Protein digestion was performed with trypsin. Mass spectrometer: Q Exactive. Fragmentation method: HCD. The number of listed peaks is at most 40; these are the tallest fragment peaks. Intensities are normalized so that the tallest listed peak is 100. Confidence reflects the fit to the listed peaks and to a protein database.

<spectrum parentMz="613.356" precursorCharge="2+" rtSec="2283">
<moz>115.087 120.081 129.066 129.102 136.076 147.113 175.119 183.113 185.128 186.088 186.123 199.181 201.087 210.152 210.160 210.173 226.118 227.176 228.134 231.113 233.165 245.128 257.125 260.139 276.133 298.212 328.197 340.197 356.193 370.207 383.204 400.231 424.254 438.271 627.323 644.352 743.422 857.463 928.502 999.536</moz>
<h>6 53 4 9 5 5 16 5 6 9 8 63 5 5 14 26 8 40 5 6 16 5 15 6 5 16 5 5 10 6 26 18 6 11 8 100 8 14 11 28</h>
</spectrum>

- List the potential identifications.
    LLAANVPFPQR, confident, 99%

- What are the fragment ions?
  175.119 (y1 +R) | 400.231 (y3 +PQ) | 644.352 (y5 +PF) | 743.422 (y6 +V) | 857.463 (y7 +N) | 928.502 (y8 +A) | 999.536 (y9 +A) | 227.176 (b2 +LL) | 298.212 (b3 +A) | 383.204 (y3-17) | 627.323 (y5-17) | 199.181 (a2) | 185.128 (int(LA)) | 186.088 (int(AN)) | 226.118 (int(PQ)) | 245.128 (int(PF)) | 257.125 (int(AAN)) | 356.193 (int(AANV)) | 370.207 (int(LAAN)) | 120.081 (immonium F)